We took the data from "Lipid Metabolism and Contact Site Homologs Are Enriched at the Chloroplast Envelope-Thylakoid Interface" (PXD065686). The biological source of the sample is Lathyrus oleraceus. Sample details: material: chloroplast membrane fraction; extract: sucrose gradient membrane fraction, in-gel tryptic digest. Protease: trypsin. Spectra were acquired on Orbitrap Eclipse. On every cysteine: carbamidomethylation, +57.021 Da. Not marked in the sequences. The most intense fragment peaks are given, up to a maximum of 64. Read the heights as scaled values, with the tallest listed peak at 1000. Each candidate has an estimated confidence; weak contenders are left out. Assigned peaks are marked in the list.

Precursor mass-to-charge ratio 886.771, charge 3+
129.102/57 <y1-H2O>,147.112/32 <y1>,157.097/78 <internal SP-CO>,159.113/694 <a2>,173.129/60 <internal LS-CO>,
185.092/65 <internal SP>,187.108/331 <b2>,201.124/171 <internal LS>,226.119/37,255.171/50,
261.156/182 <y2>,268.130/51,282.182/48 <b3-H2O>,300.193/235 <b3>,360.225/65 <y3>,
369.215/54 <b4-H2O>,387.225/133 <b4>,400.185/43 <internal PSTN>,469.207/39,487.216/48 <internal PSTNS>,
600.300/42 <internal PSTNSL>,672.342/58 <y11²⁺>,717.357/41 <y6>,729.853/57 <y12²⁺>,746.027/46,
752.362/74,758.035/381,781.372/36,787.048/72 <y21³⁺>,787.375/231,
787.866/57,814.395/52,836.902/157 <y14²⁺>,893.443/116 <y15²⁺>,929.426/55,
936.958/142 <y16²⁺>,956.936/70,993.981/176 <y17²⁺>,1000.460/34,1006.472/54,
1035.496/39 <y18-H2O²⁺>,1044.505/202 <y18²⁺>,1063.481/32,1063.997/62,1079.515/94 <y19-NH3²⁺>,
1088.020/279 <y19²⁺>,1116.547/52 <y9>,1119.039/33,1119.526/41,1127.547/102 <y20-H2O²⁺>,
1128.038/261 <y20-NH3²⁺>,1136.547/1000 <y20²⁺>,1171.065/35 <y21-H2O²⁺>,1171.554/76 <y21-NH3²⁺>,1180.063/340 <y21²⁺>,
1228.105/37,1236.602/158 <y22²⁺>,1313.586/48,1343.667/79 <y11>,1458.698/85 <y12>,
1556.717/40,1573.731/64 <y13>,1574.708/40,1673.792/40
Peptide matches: {"SVLSPSTNSLVDDQVRNENNEVNK": "very high"}
Modifications: none
Chemical formula: C108H180N34O44
Theoretical neutral mass: 2657.2893 Da
Matched intensity: 79%
Protein: SLH domain-containing protein (KIW84_012805, A0A9D5BIE7)
Position in protein: 397-420
Taxon: Pisum sativum
Precursor neutral mass: 2657.291 Da
Residues the ladder does not order: S1-V2, Q14-V15, R16-E18, N19-E21